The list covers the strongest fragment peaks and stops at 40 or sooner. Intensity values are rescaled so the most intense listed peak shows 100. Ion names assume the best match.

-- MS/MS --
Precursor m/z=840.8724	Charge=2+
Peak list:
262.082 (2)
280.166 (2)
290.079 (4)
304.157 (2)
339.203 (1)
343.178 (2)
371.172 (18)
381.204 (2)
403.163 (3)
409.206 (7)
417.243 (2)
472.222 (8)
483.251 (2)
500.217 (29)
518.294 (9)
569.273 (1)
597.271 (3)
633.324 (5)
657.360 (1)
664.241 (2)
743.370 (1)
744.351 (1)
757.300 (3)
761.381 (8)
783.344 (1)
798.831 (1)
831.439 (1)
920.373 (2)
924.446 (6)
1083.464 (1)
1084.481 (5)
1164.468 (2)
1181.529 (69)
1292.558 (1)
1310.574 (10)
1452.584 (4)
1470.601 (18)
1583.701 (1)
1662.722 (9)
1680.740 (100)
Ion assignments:
m/z 304.157: y2 +ER
m/z 417.243: y3 +L
m/z 518.294: y4 +T
m/z 633.324: y5 +D
m/z 761.381: y6 +Q
m/z 924.446: y7 +Y
m/z 1084.481: y8 +C[+57.0215]
m/z 1181.529: y9 +P
m/z 1310.574: y10 +E
m/z 1470.601: y11 +C[+57.0215]
m/z 1583.701: y12 +L
m/z 371.172: b3 +PLC[+57.0215]
m/z 500.217: b4 +E
m/z 597.271: b5 +P
m/z 757.300: b6 +C[+57.0215]
m/z 920.373: b7 +Y
m/z 743.370: y6-18
m/z 744.351: y6-17
m/z 1292.558: y10-18
m/z 1452.584: y11-18
m/z 783.344: y12-18(2+)
m/z 343.178: a3
m/z 472.222: a4
m/z 569.273: a5
m/z 1680.740: precursor
m/z 290.079: C[+57.0215]E internal
m/z 403.163: LC[+57.0215]E internal
m/z 664.241: PC[+57.0215]YQD internal
Call: PLC[+57.0215]EPC[+57.0215]YQDTLER
Confidence: high
Modified residues: carbamidomethylation on C3 and carbamidomethylation on C6; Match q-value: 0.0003; Observed mass: 1679.730 Da; Residues the ladder does not order: E12-R13

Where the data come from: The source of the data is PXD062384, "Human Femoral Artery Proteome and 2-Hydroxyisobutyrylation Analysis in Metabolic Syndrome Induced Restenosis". Sample origin: Homo sapiens. Proteolytic enzyme: trypsin. Instrument = timsTOF Pro. Note that fragments of known charge are reported as if singly charged.